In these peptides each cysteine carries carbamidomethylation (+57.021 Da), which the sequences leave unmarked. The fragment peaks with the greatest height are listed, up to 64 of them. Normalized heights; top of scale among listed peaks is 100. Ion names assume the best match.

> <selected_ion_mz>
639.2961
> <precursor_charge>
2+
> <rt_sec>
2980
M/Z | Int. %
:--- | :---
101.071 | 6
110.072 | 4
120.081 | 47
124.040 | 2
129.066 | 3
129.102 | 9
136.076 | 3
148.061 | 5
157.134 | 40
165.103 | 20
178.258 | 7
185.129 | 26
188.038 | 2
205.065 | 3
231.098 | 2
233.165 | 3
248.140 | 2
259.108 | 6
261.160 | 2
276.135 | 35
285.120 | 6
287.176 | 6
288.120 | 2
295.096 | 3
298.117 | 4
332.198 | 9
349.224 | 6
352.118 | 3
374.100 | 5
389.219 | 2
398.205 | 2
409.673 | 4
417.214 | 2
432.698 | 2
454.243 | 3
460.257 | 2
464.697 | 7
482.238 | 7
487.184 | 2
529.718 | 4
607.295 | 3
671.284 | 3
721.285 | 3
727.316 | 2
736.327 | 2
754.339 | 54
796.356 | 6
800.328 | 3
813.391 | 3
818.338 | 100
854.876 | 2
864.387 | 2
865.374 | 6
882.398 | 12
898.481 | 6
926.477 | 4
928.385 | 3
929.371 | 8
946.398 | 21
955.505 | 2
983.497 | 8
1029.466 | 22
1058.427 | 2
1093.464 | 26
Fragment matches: none
Peptide matches: no confident match

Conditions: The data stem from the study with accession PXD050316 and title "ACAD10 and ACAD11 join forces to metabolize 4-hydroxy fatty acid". This one is from Homo sapiens. Sample details: material: cell lysate affinity pull-down; extract: anti-HA pull-down. Peptides were generated by digestion with Glu-C. Instrument: Orbitrap Fusion Lumos (fragmentation by HCD).